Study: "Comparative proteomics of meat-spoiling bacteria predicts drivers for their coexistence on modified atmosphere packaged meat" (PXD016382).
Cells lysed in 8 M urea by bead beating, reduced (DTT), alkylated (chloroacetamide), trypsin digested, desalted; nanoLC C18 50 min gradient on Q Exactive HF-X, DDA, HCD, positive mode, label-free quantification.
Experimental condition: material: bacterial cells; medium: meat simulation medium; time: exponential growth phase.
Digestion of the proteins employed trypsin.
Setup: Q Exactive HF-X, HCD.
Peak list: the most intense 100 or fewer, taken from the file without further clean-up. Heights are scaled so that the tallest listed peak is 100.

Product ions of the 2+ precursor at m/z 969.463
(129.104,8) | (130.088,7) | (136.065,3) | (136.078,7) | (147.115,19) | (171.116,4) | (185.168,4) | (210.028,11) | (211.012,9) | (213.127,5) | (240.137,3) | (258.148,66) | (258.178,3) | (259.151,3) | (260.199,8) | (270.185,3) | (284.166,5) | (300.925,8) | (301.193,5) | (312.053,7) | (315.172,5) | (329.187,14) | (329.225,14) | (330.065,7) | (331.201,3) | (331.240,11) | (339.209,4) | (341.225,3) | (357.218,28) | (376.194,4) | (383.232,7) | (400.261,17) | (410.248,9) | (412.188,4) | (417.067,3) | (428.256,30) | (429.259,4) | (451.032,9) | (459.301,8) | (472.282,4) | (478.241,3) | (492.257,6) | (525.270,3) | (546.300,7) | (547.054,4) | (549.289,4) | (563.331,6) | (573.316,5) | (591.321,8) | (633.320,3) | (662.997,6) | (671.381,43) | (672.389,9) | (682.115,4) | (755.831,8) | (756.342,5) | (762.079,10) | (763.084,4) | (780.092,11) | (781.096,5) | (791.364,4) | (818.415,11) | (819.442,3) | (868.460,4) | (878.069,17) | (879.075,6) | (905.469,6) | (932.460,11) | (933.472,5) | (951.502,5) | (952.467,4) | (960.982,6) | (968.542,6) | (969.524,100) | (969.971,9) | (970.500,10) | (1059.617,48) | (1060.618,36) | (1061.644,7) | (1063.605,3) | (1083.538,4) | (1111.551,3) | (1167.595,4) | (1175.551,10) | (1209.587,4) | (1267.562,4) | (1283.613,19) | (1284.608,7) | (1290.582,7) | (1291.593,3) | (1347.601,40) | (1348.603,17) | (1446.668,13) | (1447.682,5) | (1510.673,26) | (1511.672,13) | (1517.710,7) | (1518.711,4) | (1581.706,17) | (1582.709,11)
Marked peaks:
129.104,y1-H2O
130.088,y1-NH3
136.078,immonium Y
147.115,y1
171.116,int GL
240.137,b3-H2O
258.148,b3
259.151,b3 iso1
260.199,y2
270.185,int GLV
329.225,a4
331.240,y3
339.209,b4-H2O
341.225,int GLVA
357.218,b4
400.261,a5
410.248,b5-H2O
412.188,int PDQA
428.256,b5
429.259,b5 iso1
459.301,y4
525.270,int PDQAI
573.316,b6-H2O
591.321,b6
671.381,y6
672.389,y6 iso1
755.831,y13++
818.415,y7
868.460,y8-CH4SO
932.460,y8
1111.551,y10-CH4SO
1175.551,y10
1290.582,y11
1291.593,y11 iso1
1347.601,y12
1348.603,y12 iso1
1446.668,y13-CH4SO
1447.682,y13-CH4SO iso1
1510.673,y13
1511.672,y13 iso1
1517.710,y14-CH4SO
1518.711,y14-CH4SO iso1
1581.706,y14
1582.709,y14 iso1
Peptide: SGLVAYGDNENM[Oxidation]PDQAIK [99%]
PTMs: oxidation on M12
Molecular formula: C81H128N22O31S
Calculated monoisotopic mass: 1936.8837 Da
Matched intensity: 51%
Precursor neutral mass: 1936.911 Da